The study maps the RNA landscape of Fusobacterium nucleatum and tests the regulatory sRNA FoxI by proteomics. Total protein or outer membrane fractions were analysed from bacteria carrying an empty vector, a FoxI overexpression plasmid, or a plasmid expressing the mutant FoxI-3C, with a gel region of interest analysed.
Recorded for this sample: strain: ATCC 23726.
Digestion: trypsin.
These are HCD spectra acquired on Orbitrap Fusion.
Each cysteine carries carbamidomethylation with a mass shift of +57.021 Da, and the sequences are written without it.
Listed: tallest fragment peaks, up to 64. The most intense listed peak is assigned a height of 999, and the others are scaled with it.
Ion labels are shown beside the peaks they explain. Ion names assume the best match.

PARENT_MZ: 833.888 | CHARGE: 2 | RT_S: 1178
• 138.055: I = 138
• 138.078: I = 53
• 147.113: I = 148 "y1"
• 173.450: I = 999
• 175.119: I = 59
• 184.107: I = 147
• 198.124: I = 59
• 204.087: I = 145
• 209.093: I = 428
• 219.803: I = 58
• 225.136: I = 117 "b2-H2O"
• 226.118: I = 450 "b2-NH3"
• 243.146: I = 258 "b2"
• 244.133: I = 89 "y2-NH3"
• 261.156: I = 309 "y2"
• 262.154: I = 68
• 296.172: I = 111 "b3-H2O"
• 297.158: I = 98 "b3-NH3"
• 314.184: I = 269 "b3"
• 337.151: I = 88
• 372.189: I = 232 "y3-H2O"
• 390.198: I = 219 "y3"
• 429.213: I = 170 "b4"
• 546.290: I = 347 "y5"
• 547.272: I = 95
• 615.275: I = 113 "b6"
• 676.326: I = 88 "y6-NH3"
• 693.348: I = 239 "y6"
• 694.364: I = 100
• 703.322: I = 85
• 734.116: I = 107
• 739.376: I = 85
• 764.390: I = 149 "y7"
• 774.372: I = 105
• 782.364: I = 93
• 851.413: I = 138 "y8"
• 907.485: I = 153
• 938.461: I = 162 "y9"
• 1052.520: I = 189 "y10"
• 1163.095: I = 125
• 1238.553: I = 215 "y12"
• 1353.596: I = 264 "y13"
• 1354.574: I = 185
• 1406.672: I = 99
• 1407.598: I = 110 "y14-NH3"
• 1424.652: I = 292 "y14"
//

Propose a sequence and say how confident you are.
NKADGENSSAFGVENK [99%]

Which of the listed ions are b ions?
b2, b3, b4 and b6.

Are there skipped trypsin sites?
1 missed: after K2.

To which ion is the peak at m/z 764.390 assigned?
The signal at m/z 764.390 corresponds to y7, namely the last 7 residues (AFGVENK), charge 1+.